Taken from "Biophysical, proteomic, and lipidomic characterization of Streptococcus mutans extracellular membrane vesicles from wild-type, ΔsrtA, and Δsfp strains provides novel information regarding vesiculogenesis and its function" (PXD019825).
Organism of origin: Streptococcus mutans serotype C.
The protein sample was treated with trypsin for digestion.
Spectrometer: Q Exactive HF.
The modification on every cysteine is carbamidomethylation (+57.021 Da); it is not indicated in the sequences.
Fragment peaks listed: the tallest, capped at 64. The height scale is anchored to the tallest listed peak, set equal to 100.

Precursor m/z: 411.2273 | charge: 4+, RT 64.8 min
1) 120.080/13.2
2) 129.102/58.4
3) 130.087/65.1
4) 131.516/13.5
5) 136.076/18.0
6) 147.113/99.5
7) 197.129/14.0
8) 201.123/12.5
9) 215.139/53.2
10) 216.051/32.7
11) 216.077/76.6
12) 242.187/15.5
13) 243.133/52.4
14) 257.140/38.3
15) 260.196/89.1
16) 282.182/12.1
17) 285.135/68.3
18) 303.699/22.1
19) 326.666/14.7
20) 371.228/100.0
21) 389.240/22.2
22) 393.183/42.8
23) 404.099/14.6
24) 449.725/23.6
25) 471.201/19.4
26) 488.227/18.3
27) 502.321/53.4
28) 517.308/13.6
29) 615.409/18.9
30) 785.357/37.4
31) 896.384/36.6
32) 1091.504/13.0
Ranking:
1. HFADKADIELLEIK - 99%
Formula: C75H120N18O23 | From protein: NAD(P)H-dependent oxidoreductase (IGS65_002800, A0AAX1K3X4) | Position in protein: 26-39 | Species: Streptococcus mutans | Stretches of unproven order: H1-F2, A3-D4, K5-D7
Explained peaks: 120.080 [immonium F]; 129.102 [y(1)-H2O]; 130.087 [y(1)-NH3]; 147.113 [y(1)]; 215.139 [IE-CO internal]; 242.187 [y(2)-H2O]; 243.133 [IE internal]; 257.140 [a(2)]; 260.196 [y(2)]; 285.135 [b(2)]; 326.666 [b(6)-H2O++]; 371.228 [y(3)-H2O]; 389.240 [y(3)]; 393.183 [b(7)++]; 449.725 [b(8)++]; 471.201 [b(4)]; 502.321 [y(4)]; 615.409 [y(5)]; 785.357 [b(7)]